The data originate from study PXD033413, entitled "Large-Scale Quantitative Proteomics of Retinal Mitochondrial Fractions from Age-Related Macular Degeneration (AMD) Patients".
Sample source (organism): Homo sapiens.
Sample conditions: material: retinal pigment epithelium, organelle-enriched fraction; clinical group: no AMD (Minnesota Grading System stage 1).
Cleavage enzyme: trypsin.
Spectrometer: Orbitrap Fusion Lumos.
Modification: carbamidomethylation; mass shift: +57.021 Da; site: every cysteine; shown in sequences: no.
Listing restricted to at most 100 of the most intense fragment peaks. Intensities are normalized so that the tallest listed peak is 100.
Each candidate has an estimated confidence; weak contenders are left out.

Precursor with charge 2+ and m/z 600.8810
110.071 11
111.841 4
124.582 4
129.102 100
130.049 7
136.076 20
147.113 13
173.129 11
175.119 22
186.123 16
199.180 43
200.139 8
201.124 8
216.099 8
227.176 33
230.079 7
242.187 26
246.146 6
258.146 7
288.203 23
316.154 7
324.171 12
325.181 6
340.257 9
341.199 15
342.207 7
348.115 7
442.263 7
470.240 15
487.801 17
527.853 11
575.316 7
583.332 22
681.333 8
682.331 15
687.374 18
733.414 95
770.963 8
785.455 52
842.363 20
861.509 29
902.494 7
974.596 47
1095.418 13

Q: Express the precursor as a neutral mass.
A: First m/z − 1.00728, then × 2: 1199.747 Da.

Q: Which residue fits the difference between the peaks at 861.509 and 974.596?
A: The gap comes to 113.087. The residue that fits is leucine or isoleucine (L/I), residue mass 113.084.

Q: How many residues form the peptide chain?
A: The peptide has 10 residues.

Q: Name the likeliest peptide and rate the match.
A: LILKPRPHVQ (0.98)

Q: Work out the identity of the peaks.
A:
246.146 y2+
733.414 y6+
861.509 y7+
974.596 y8+
487.801 y8++
227.176 b2+
340.257 b3+
527.853 b9++
130.049 y1-NH3+
199.180 a2+
110.071 Imm-H

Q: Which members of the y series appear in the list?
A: y2, y6, y7 and y8.

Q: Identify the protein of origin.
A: Nuclear envelope phosphatase-regulatory subunit 1 (CNEP1R1, Q8N9A8), residues 116 to 125.